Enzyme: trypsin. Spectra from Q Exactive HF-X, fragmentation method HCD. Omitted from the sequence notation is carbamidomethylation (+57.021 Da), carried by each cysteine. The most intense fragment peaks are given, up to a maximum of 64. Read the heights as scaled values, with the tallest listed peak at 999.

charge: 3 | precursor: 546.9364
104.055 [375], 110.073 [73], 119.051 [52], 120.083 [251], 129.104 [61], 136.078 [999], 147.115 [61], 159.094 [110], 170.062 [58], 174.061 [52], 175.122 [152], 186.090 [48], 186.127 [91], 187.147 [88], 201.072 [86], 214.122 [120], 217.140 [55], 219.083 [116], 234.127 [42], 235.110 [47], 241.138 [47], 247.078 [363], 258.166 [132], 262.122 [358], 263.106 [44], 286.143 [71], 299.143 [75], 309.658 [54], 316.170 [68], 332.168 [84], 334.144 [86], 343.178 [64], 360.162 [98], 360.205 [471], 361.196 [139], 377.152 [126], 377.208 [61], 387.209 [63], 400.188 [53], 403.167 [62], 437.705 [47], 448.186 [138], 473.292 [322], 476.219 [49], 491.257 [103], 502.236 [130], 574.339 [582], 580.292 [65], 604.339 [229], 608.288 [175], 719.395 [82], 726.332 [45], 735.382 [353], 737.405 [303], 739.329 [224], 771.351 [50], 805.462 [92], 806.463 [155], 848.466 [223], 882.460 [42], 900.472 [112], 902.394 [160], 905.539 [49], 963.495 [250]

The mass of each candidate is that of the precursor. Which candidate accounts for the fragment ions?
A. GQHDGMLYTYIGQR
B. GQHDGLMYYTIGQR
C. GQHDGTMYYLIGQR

B, namely GQHDGLMYYTIGQR. Matched ions (b and y): 8 for A, 10 for B and 4 for C.

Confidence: almost certain
Peak labels: 104.055: immonium M; 110.073: immonium H; 136.078: immonium Y; 175.122: y1; 186.090: b2; 286.143: internal-DGL; 343.178: y3-NH3; 360.205: y3; 473.292: y4; 574.339: y5; 580.292: a6; 608.288: b6; 719.395: y6-H2O; 737.405: y6; 739.329: b7; 882.460: y7-H2O; 900.472: y7; 902.394: b8
Probably mixed in: MDIMLNTEK, 2+, precursor 547.77. Ions: 147.115: y1; 247.078: b2; 360.162: b3; 377.208: y3; 491.257: y4; 604.339: y5; 735.382: y6; 848.466: y7; 963.495: y8